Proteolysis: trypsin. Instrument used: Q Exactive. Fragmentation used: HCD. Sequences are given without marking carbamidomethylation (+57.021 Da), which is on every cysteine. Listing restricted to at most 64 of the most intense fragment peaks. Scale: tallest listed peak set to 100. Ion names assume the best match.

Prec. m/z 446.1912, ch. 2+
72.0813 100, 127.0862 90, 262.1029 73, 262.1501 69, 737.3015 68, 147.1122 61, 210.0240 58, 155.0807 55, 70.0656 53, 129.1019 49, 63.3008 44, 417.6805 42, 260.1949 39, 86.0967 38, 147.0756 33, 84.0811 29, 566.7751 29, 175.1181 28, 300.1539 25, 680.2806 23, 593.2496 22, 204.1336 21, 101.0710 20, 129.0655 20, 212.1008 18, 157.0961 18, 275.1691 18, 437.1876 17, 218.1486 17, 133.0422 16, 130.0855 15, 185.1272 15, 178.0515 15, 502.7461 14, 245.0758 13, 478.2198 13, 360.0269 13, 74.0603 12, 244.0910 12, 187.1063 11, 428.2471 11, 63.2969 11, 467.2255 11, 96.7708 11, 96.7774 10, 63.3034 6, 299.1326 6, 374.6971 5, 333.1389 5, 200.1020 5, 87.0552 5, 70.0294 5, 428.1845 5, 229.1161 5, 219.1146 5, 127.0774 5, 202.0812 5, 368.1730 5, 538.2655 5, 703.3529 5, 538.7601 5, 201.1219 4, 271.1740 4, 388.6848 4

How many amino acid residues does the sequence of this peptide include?
Residues: 9.

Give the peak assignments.
y1 +R (175.1181), y2 +S (262.1501), y4 +TD (478.2198), y5 +D (593.2496), y6 +S (680.2806), y7 +G (737.3015), y8++ +P (417.6805), b2 +GP (155.0807), b3 +G (212.1008), b4 +S (299.1326), a2 (127.0862), parent-H2O++ (437.1876), P immonium (70.0656), T immonium (74.0603)

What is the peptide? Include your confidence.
{"GPGSDTDSR": "99%"}

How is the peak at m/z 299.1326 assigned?
Ion b4 is the peak at m/z 299.1326: the first 4 residues (GPGS), charge 1+.

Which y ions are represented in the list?
y1, y2, y4, y5, y6, y7 and y8.

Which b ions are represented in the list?
b2, b3 and b4.

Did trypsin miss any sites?
None.